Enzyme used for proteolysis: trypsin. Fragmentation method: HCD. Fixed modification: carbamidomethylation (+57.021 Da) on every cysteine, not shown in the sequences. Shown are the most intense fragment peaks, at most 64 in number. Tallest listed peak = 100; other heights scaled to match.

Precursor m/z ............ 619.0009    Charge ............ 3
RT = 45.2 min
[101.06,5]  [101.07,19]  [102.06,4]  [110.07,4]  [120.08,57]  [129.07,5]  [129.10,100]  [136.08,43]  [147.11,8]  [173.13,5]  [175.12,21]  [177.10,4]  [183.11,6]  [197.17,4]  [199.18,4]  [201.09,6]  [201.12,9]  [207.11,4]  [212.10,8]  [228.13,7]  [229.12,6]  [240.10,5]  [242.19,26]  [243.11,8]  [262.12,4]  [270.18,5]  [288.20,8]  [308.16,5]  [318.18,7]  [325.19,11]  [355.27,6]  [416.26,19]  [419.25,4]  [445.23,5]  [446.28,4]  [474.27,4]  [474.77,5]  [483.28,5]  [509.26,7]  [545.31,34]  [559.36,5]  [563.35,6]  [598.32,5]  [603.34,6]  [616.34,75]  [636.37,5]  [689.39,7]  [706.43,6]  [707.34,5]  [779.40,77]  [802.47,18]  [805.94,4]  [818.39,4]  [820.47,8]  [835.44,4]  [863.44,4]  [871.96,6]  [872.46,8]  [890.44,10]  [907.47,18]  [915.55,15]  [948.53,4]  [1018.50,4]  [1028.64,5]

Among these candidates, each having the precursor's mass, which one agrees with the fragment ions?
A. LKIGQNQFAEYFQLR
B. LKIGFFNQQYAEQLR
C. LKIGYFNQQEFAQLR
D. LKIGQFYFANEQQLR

Answer: B
Matches among the b and y ions: 5 for A, 14 for B, 5 for C and 5 for D.

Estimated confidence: very high
Peaks accounted for:
y6 779.40
y5 616.34
imm F 120.08
imm Y 136.08
y4 545.31
b2 242.19
y1 175.12
y3 416.26
imm Q 101.07
b7-H2O 802.47
y7 907.47
y7-NH3 890.44
y2 288.20
b7 820.47
internal NQ 243.11
y8-H2O 2+ 509.26
internal IGF 318.18
internal AE 201.09
b3 355.27
b6 706.43
b8 2+ 474.77
y7-H2O 2+ 445.23
b5 559.36
imm E 102.06
y8-NH3 1018.50
b8 948.53
internal KIGF 446.28
internal FN 262.12